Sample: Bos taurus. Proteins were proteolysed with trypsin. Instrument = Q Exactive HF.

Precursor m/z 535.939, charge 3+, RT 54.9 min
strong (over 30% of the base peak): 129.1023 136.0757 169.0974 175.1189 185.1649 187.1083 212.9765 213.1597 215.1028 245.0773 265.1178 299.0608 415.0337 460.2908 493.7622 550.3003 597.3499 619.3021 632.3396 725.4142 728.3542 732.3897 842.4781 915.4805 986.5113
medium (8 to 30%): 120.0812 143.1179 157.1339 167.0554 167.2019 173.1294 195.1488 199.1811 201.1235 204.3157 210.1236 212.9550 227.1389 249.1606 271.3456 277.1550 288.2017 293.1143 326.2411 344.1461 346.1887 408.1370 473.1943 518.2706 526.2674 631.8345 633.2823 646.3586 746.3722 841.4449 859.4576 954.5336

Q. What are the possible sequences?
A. VDEYLAW[+3.9949]QHTALR (prob. 90%)

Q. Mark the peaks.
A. imm. Y 136.0757, y1 175.1189, a2 187.1083, b2 215.1028, y2 288.2017, b3 344.1461, int DEY 408.1370, y4 460.2908, y8²⁺ 493.7622, y9²⁺ 550.3003, y5 597.3499, y10²⁺ 631.8345, y10²⁺ M+1 632.3396, y6 725.4142, y7 915.4805, y8 986.5113

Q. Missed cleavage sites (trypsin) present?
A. Zero missed sites.

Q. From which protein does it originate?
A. Glutathione S-transferase theta-1 (GSTT1, Q2NL00), residues 95 to 107.

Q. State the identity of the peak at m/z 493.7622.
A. m/z 493.7622 is due to y8²⁺, that is, the last 8 residues (AWQHTALR), charge 2+.